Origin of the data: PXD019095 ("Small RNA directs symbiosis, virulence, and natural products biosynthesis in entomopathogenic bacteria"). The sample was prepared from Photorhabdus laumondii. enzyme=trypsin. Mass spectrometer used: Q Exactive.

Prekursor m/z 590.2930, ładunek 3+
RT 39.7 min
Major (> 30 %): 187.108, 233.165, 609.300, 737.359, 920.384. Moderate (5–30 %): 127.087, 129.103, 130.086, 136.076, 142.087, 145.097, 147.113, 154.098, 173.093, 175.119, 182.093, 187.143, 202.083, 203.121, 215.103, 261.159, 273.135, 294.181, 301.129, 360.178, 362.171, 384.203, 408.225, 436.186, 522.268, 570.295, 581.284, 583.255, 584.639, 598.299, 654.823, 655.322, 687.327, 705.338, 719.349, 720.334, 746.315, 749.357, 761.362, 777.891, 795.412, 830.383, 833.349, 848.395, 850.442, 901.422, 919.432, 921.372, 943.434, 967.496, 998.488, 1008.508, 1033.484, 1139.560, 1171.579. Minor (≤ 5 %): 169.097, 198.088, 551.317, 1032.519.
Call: DVFVHYSAIQSNNFK
Posterior probability: 0.99
Alternatives: none close
Elemental formula: C81H117N21O24; Theoretical neutral mass: 1767.8580 Da; Precursor error: -0.5 ppm; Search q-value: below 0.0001; Source protein: RNA chaperone/antiterminator CspA (cspA, A0A6L9JL21); Order not fixed by the main ion series: D1-V2
Interpreted peaks: 129.10 y1-H2O, 130.09 y1-NH3, 136.08 immonium Y, 147.11 y1, 187.11 a2, 202.08 internal SN, 215.10 b2, 273.14 internal HY-CO, 294.18 y2, 301.13 internal HY, 360.18 y6-H2O 2+, 362.17 b3, 384.20 internal FVH, 408.23 y3, 522.27 y4, 598.30 b5, 609.30 y5, 654.82 y11 2+, 655.32 y11 2+ isotope, 719.35 y6-H2O, 720.33 y6-NH3, 737.36 y6, 761.36 b6, 777.89 y13 2+, 830.38 b7-H2O, 848.40 b7, 850.44 y7, 901.42 b8-H2O, 919.43 b8, 1008.51 y9, 1032.52 b9, 1171.58 y10